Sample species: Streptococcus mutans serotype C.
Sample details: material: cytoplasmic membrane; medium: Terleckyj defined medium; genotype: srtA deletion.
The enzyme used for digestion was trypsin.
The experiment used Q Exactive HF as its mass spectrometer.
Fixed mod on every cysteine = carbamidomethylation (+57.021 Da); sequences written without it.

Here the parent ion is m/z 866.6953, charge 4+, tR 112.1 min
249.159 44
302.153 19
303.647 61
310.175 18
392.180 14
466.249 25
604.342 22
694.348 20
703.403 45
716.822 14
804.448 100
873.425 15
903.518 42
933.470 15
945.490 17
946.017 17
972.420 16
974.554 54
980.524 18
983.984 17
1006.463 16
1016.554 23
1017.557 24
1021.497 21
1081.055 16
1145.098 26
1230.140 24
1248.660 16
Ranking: {"IGMLDYNAQAVQEAAASISKEDALAVTVDVSKR": "90%"}
Error: -4.1 ppm
Share of listed intensity explained: 44%
Organism: Streptococcus mutans
Residues whose order the peaks leave open: I1-M3, L4-Q9, A10-A14, A15-L24, D29-R33
Peak assignments:
ion	m/z
b3	302.153
internal LDY	392.180
y5	604.342
y6	703.403
y7	804.448
y8	903.518
y9	974.554
y19²⁺	980.524
b9	1006.463